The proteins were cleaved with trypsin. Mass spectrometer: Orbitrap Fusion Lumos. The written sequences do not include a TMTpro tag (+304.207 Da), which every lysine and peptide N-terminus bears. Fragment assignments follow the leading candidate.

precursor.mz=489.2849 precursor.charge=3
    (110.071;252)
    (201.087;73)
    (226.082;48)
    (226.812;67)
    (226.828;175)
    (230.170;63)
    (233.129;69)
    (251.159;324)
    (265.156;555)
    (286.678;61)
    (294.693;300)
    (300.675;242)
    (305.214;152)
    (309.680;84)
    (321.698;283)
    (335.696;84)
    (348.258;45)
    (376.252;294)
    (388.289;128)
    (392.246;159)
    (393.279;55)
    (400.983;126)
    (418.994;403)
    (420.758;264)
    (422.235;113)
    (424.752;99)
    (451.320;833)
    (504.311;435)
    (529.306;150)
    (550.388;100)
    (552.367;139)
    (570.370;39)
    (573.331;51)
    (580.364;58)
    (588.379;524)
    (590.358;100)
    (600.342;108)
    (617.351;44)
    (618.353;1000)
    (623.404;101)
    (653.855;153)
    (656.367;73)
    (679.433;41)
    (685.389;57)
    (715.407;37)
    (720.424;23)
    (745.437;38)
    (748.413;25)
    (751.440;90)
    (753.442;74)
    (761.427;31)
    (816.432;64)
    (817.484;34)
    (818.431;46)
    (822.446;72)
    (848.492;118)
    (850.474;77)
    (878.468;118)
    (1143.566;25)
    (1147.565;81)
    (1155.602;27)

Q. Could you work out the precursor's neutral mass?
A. Taking the proton mass 1.00728 off the m/z and then multiplying by 3 gives 1464.833 Da.

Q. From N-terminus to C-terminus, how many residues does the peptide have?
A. It has 7 residues.

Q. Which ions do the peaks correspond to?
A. 451.320 -> y1 +K, 588.379 -> y2 +H, 294.693 -> y2(2+), 751.440 -> y3 +Y, 848.492 -> y4 +P, 424.752 -> y4(2+), 376.252 -> b1 +A, 504.311 -> b2 +Q, 618.353 -> b3 +N, 715.407 -> b4 +P, 878.468 -> b5 +Y, 570.370 -> y2-H2O, 600.342 -> b3-H2O, 348.258 -> a1, 590.358 -> a3, 850.474 -> a5, 110.071 -> imm H, 305.214 -> tag ion

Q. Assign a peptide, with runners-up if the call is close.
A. {"AQNPYHK": "99%"}

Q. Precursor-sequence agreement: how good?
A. The error is -0.4 ppm, given a calculated m/z of 489.2851.